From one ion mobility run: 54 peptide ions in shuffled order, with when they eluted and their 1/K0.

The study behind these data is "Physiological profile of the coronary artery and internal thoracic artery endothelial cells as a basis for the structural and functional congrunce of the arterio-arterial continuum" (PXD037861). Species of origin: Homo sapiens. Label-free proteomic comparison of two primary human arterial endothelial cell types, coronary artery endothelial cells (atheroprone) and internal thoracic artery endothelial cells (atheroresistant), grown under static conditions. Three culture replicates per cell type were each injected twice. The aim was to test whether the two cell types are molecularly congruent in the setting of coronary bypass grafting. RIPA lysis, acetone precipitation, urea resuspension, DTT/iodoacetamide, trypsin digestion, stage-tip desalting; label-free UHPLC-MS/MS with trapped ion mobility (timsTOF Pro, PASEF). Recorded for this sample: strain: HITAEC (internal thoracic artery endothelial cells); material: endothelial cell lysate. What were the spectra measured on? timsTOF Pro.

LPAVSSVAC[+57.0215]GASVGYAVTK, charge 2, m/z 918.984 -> 1/K0 1.130, RT 26.1 min
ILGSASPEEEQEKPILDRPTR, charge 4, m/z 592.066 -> 1/K0 0.914, RT 17.6 min
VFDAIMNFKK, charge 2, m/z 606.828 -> 1/K0 0.971, RT 25.0 min
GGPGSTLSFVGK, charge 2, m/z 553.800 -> 1/K0 0.900, RT 20.5 min
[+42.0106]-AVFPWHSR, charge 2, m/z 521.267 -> 1/K0 0.872, RT 27.8 min
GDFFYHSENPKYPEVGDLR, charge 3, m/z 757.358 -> 1/K0 0.986, RT 25.1 min
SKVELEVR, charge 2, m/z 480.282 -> 1/K0 0.863, RT 11.1 min
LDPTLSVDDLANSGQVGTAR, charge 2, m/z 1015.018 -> 1/K0 1.194, RT 28.3 min
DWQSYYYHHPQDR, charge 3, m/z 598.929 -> 1/K0 0.898, RT 18.1 min
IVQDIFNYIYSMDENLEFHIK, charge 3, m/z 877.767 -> 1/K0 1.089, RT 46.8 min
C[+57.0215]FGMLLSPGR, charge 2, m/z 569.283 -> 1/K0 0.898, RT 27.5 min
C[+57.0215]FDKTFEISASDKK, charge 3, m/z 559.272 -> 1/K0 0.865, RT 16.5 min
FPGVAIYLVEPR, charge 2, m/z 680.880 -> 1/K0 0.980, RT 34.5 min
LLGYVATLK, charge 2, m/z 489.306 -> 1/K0 0.858, RT 24.3 min
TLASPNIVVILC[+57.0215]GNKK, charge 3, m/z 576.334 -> 1/K0 0.913, RT 31.0 min
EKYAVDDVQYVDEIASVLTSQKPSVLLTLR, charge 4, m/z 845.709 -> 1/K0 1.086, RT 46.6 min
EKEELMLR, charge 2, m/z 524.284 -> 1/K0 0.892, RT 13.3 min
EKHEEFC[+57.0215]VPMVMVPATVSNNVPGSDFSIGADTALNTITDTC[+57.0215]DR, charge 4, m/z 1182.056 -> 1/K0 1.086, RT 42.0 min
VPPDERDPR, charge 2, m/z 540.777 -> 1/K0 0.886, RT 7.0 min
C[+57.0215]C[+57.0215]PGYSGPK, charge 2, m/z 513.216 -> 1/K0 0.866, RT 8.9 min
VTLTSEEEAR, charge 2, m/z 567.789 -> 1/K0 0.935, RT 11.6 min
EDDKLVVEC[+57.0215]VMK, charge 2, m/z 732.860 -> 1/K0 1.036, RT 21.3 min
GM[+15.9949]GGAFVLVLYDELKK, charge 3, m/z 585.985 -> 1/K0 0.928, RT 38.2 min
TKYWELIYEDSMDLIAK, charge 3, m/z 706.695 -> 1/K0 0.896, RT 42.1 min
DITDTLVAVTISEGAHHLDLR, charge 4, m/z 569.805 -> 1/K0 0.905, RT 41.9 min
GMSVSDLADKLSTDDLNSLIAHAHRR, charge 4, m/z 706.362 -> 1/K0 0.938, RT 34.1 min
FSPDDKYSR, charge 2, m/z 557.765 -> 1/K0 0.901, RT 9.7 min
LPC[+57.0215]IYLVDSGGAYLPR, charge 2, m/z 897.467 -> 1/K0 1.140, RT 35.8 min
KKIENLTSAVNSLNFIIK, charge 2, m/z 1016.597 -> 1/K0 1.239, RT 32.4 min
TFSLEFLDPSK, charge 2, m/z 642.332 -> 1/K0 0.940, RT 35.5 min
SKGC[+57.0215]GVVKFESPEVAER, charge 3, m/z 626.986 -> 1/K0 0.903, RT 15.8 min
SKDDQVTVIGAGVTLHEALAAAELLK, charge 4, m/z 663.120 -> 1/K0 0.945, RT 42.9 min
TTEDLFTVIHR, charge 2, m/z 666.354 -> 1/K0 1.000, RT 26.3 min
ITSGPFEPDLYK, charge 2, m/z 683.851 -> 1/K0 1.016, RT 25.1 min
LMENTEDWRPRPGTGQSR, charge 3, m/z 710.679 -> 1/K0 0.935, RT 15.6 min
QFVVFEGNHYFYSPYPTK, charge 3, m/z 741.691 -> 1/K0 0.931, RT 31.9 min
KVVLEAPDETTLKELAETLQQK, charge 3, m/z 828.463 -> 1/K0 1.112, RT 36.9 min
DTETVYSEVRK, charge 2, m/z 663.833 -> 1/K0 0.984, RT 12.6 min
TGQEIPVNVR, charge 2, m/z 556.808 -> 1/K0 0.874, RT 16.0 min
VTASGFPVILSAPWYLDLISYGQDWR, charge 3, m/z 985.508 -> 1/K0 1.127, RT 47.3 min
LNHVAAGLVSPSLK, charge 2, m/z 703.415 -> 1/K0 1.018, RT 19.6 min
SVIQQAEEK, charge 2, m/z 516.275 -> 1/K0 0.883, RT 10.5 min
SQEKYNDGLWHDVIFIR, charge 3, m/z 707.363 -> 1/K0 0.954, RT 32.0 min
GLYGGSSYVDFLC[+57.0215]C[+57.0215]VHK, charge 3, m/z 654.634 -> 1/K0 0.911, RT 32.0 min
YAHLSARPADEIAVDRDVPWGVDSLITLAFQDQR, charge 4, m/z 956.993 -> 1/K0 1.021, RT 43.2 min
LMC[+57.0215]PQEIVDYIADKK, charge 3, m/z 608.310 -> 1/K0 0.883, RT 36.5 min
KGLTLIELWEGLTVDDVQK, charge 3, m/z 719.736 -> 1/K0 0.900, RT 45.8 min
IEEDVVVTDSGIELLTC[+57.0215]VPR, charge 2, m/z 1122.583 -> 1/K0 1.273, RT 39.0 min
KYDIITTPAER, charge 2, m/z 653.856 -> 1/K0 0.966, RT 16.1 min
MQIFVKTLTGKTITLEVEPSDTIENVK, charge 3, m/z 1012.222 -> 1/K0 1.137, RT 37.4 min
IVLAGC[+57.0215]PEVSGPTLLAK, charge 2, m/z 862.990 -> 1/K0 1.130, RT 29.9 min
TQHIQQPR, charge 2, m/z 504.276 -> 1/K0 0.874, RT 6.9 min
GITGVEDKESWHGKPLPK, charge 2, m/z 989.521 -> 1/K0 1.229, RT 15.0 min
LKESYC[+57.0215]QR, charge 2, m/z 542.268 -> 1/K0 0.893, RT 7.6 min